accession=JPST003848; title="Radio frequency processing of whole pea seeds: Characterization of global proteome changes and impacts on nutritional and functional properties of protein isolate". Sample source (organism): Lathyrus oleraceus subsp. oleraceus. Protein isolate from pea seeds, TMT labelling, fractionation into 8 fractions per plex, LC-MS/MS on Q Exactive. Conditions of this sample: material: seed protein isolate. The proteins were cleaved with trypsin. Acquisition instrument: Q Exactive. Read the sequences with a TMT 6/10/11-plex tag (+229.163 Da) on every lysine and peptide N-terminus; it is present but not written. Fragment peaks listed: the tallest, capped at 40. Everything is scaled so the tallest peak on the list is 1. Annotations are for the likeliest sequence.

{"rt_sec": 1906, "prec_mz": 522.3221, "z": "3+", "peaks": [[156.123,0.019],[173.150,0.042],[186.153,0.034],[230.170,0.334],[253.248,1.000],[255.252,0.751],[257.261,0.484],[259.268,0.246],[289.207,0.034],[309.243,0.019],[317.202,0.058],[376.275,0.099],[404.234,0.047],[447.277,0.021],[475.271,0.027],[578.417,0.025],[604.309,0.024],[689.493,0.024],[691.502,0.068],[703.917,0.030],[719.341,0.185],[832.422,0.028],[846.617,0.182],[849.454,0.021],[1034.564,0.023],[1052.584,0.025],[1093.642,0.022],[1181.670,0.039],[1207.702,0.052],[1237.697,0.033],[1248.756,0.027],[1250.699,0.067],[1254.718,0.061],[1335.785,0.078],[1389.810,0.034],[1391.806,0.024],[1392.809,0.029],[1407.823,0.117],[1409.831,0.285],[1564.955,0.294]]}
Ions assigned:
intact tag 230.17
a1 289.21
b1 317.20
y1 376.28
b2 404.23
a3 447.28
b3 475.27
b4 604.31
b5 719.34
b6 832.42
y3 846.62
y7 1248.76
prec 1564.96
Best match: SSAEDLKK
Match confidence: probable
Calculated mass: 1563.9441 Da
Error: +0.3 ppm
Intensity explained: 27%
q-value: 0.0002
From protein: 5-methyltetrahydropteroyltriglutamate--homocysteine S-methyltransferase (KIW84_032937, A0A068LJH6)
Organism: Pisum sativum
Measured neutral mass: 1563.944 Da
Residues whose order the peaks leave open: none